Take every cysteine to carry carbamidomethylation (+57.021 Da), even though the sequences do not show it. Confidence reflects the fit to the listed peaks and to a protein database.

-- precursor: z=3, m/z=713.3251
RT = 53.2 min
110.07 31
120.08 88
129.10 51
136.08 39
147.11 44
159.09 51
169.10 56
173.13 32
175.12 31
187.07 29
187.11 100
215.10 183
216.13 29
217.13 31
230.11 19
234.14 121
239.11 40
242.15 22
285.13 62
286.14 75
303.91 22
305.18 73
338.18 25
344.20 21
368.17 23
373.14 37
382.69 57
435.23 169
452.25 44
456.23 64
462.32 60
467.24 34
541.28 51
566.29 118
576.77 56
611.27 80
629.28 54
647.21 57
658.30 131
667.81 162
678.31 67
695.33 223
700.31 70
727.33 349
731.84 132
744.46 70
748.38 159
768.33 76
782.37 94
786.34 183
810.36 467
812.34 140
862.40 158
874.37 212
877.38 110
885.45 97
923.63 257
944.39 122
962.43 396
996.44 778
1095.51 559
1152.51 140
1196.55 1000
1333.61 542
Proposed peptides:
#1 VDAEGWFHTVWDENFASK | very high
Modified residues: none
Calculated mass: 2136.9541 Da
Share of listed intensity explained: 65%
Residues whose order the peaks leave open: V1-D2, G5-F7
Identified fragments:
110.07 31 (imm H)
120.08 88 (imm F)
129.10 51 (y1-H2O)
136.08 39 (?)
147.11 44 (y1)
159.09 51 (imm W)
169.10 56 (?)
173.13 32 (?)
175.12 31 (?)
187.07 29 (internal-DA)
187.11 100 (a2)
215.10 183 (b2)
216.13 29 (y2-H2O)
217.13 31 (?)
230.11 19 (?)
234.14 121 (y2)
239.11 40 (internal-HT)
242.15 22 (?)
285.13 62 (internal-FH)
286.14 75 (b3)
303.91 22 (?)
305.18 73 (y3)
338.18 25 (internal-HTV)
344.20 21 (?)
368.17 23 (?)
373.14 37 (internal-DAEG)
382.69 57 (?)
435.23 169 (?)
452.25 44 (y4)
456.23 64 (?)
462.32 60 (?)
467.24 34 (?)
541.28 51 (?)
566.29 118 (y5)
576.77 56 (?)
611.27 80 (?)
629.28 54 (?)
647.21 57 (?)
658.30 131 (y11-H2O²⁺)
667.81 162 (?)
678.31 67 (y6-NH3)
695.33 223 (y6)
700.31 70 (?)
727.33 349 (?)
731.84 132 (y12-H2O²⁺)
744.46 70 (?)
748.38 159 (?)
768.33 76 (?)
782.37 94 (?)
786.34 183 (?)
810.36 467 (y7)
812.34 140 (?)
862.40 158 (y14²⁺)
874.37 212 (?)
877.38 110 (?)
885.45 97 (?)
923.63 257 (?)
944.39 122 (b16-NH3²⁺)
962.43 396 (y16²⁺)
996.44 778 (y8)
1095.51 559 (y9)
1152.51 140 (?)
1196.55 1000 (y10)
1333.61 542 (y11)

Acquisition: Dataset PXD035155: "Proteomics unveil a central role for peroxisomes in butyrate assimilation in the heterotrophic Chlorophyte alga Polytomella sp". Organism of origin: Polytomella sp. SAG 198.80. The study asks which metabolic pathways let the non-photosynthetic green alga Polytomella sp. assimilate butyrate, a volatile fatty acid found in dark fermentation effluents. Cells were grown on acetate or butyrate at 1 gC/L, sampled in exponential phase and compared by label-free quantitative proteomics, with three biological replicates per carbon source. Conditions of this sample: strain: SAG 198.80; material: cells; medium: HAP medium with acetate (1 gC/L); time: exponential growth phase. Digested with trypsin. The instrument in this experiment was Q Exactive HF.